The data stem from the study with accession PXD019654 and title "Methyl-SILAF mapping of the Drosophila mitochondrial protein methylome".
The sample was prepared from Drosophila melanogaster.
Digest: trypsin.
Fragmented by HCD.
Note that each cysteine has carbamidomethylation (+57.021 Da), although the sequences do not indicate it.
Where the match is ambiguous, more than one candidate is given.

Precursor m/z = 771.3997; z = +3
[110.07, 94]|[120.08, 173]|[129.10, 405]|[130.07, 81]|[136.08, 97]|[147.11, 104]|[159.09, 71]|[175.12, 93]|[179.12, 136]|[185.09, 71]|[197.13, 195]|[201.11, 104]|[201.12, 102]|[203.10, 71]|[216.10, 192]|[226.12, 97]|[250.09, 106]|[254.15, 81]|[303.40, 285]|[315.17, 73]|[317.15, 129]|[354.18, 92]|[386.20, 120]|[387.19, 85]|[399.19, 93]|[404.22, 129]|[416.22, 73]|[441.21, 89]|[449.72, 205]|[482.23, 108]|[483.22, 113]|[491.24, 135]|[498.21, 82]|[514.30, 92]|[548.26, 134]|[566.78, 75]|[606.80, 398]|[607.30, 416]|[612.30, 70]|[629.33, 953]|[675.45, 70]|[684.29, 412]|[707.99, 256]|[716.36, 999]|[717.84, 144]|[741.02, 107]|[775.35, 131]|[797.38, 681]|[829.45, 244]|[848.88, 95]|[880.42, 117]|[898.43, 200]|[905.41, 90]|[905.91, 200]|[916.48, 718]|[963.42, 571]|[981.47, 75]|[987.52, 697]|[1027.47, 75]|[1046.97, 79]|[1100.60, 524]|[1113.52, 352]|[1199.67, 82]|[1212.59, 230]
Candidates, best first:
1. HM[Oxidation]VNWITTNVLASISPQQEK (confident)
Mods: oxidation on M2
Calculated monoisotopic mass: 2311.1631 Da
Bond coverage: 13 of 19
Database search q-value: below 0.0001
From protein: ATP synthase subunit b, mitochondrial (ATPsynB, Q94516)
Position in protein: 204-223
Neutral mass: 2311.177 Da
Labelled peaks: {"y6": 716.36, "y5": 629.33, "y8": 916.48, "y9": 987.52, "b6": 797.38, "y10": 1100.60, "b10^2 isotope": 607.30, "b5": 684.29, "y1-18": 129.10, "b10^2": 606.80, "b9": 1113.52, "y7": 829.45, "b10": 1212.59, "b7^2": 449.72, "b7": 898.43, "internal TN": 216.10, "b8-18^2": 491.24, "b9-18^2": 548.26, "y3": 404.22, "internal TTN": 317.15, "y3-18": 386.20, "b7-18": 880.42, "internal PQQE": 483.22, "y1": 147.11, "internal SI": 201.12, "internal PQ": 226.12, "imm. H": 110.07, "b6^2": 399.19, "internal PQQ": 354.18, "internal SPQQ": 441.21, "y3-17": 387.19, "y11": 1199.67, "b4": 498.21, "b8-18": 981.47, "internal TTNV": 416.22, "y5^2": 315.17, "internal TT": 203.10, "internal SP": 185.09, "imm. W": 159.09, "y5-17": 612.30}